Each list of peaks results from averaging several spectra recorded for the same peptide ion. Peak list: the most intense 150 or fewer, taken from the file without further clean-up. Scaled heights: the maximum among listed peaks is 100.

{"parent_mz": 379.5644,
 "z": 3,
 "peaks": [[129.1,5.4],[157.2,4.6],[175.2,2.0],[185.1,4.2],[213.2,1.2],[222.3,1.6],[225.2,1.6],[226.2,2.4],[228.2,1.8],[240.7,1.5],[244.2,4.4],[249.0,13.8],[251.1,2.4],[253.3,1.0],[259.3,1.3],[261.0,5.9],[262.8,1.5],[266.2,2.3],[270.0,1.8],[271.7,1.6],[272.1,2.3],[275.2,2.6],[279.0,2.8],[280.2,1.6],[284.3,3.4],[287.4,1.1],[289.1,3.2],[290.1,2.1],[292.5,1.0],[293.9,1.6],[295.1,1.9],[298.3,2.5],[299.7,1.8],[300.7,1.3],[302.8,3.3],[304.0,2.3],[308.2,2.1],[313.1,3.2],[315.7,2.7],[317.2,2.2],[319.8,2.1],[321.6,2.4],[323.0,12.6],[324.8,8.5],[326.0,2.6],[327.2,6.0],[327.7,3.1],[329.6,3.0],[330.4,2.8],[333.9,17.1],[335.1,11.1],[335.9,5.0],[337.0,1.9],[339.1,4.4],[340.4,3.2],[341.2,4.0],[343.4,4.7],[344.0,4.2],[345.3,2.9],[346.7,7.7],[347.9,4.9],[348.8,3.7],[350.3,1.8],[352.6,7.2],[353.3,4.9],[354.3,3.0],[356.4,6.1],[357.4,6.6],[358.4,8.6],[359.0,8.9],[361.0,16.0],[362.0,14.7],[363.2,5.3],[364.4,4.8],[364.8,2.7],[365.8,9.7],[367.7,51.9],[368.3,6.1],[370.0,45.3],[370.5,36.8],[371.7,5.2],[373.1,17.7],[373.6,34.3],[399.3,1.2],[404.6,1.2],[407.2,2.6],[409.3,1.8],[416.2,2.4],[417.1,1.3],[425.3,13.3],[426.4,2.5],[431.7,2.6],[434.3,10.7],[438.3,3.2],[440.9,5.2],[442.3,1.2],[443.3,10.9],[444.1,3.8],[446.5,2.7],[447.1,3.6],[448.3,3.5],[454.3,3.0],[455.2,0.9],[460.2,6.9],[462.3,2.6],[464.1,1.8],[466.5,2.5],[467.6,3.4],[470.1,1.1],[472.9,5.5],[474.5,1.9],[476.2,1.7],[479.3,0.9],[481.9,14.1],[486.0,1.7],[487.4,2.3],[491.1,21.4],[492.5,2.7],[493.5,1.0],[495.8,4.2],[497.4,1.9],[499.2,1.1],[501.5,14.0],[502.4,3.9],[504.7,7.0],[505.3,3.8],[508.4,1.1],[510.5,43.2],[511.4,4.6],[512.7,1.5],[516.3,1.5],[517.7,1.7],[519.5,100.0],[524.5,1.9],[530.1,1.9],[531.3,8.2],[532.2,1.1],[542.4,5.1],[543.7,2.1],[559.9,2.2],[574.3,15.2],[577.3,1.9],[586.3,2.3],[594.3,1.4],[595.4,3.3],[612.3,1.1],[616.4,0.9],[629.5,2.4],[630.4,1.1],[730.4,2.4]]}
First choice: VGIHTSVAKPK
Match confidence: firm
Mods: none; Formula: C51H89N15O14; Theoretical neutral mass: 1135.6713 Da; Explained intensity: 30%; Species: Schizosaccharomyces pombe; Order not fixed by the main ion series: T5-S6, A8-K9, P10-K11
Matched peaks: 244.2: y2; 365.8: y7(2+); 373.6: precursor-18(3+); 407.2: b4; 425.3: y4-18 or y8-18(2+); 434.3: y8(2+); 443.3: y4; 444.1: y4 13C; 481.9: y9-18(2+); 491.1: y9(2+); 510.5: y10-18(2+); 519.5: y10(2+); 542.4: y5; 595.4: b6; 730.4: y7

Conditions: The specimen is from Schizosaccharomyces pombe. Fragmented by CID. The fragment scans are low resolution (about ±0.5 m/z).